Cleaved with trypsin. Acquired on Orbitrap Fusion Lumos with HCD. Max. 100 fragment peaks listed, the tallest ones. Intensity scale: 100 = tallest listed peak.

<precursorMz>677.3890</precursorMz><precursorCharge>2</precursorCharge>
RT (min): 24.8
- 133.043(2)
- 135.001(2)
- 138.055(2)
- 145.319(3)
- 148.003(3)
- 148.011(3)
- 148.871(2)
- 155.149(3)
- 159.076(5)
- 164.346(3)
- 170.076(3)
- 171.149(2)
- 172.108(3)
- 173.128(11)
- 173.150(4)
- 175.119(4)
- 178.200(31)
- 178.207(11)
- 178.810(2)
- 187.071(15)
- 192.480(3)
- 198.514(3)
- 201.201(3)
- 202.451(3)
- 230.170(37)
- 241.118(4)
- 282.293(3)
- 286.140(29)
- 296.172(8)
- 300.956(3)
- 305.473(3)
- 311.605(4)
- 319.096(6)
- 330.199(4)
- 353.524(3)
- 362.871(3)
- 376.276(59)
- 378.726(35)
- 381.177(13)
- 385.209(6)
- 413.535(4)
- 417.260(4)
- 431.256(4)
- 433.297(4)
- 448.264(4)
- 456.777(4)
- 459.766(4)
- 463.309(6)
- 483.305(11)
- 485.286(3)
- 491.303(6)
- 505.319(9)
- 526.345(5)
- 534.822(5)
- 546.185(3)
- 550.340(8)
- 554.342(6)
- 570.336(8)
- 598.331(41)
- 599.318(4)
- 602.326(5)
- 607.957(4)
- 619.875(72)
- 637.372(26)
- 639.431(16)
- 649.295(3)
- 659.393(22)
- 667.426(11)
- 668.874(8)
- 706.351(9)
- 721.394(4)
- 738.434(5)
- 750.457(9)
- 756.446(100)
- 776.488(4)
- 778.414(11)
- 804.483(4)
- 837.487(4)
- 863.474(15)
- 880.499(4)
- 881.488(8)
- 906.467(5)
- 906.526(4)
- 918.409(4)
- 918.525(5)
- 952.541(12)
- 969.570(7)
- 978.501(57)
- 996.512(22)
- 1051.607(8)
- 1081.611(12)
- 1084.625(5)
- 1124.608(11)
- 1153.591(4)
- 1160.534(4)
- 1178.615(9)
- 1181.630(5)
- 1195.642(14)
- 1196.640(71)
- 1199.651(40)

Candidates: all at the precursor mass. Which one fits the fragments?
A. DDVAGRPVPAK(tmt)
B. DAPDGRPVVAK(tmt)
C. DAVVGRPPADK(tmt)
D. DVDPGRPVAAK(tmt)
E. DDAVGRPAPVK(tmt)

Result: C, DAVVGRPPADK(tmt).

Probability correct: 99%
Peak labels:
376.276: y1
491.303: y2
659.393: y4
756.446: y5
378.726: y5++
456.777: y6++
969.570: y7
485.286: y7++
534.822: y8++
619.875: y10++
187.071: b2
286.140: b3
385.209: b4
598.331: b6
863.474: b9
978.501: b10
738.434: y5-H2O
448.264: y6-NH3++
952.541: y7-NH3
1051.607: y8-NH3
159.076: a2
570.336: a6
668.874: parent-NH3++
381.177: internal PPAD
230.170: tag ion